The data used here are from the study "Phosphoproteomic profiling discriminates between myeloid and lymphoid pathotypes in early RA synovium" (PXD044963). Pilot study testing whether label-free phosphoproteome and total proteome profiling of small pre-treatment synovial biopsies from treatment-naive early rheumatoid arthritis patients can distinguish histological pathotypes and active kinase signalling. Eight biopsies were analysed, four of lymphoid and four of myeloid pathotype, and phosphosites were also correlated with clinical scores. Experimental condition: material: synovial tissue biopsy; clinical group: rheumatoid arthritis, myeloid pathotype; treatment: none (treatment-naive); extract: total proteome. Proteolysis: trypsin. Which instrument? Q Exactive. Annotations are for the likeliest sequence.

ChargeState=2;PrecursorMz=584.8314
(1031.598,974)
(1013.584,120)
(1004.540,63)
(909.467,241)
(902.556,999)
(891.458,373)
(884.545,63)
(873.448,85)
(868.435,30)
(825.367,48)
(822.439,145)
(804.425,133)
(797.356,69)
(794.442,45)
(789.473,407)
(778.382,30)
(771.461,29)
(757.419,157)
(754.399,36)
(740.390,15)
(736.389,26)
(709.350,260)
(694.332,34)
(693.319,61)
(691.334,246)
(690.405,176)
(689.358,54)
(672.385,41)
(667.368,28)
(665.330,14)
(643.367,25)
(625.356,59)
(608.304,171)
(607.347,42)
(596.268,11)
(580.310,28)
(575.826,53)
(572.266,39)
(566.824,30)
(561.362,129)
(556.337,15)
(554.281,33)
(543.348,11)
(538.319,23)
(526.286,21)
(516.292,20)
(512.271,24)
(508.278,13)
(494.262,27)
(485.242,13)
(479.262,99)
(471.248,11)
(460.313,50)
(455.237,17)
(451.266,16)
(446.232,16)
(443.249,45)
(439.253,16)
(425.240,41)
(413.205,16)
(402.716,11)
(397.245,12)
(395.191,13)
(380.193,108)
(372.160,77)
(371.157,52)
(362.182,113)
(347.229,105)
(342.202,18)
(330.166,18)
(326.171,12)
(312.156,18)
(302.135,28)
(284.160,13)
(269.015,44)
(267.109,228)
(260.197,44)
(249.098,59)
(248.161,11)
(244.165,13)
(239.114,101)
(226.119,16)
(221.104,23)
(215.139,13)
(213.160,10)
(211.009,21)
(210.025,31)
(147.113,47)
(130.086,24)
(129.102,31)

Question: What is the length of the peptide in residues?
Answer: Its length is 10 residues.

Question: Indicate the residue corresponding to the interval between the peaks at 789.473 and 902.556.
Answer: The observed gap, 113.083, agrees with the residue mass of leucine or isoleucine (L/I), 113.084.

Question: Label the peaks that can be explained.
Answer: y8 at 902.556, y9 at 1031.598, y7 at 789.473, b8-H2O at 891.458, b6 at 709.350, b8 at 909.467, b2 at 267.109, y6 at 690.405, b5 at 608.304, b7 at 822.439, b7-H2O at 804.425, y5 at 561.362, y9-H2O at 1013.584, b3-H2O at 362.182, b3 at 380.193, y3 at 347.229, a2 at 239.114, b4 at 479.262, y8-H2O at 884.545, b9-H2O at 1004.540, b2-H2O at 249.098, precursor-H2O++ at 575.826, y4 at 460.313, y1 at 147.113, a7 at 794.442, int IVQ[Deamidated]T at 443.249, y2 at 260.197, y1-H2O at 129.102, y7-H2O at 771.461, a5 at 580.310, y1-NH3 at 130.086, int VQ[Deamidated]T-H2O at 312.156, int EIV at 342.202, int VQ[Deamidated]T at 330.166, b8++ at 455.237, a4 at 451.266, b8-H2O++ at 446.232, int TL at 215.139, int EIVQ[Deamidated] at 471.248, b7-H2O++ at 402.716, y5-H2O at 543.348, int IV at 213.160

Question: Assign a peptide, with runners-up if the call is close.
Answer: HEIVQ[Deamidated]TLSLK [0.99]

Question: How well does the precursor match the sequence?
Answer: Calculated m/z 584.8322 implies an error of -1.4 ppm.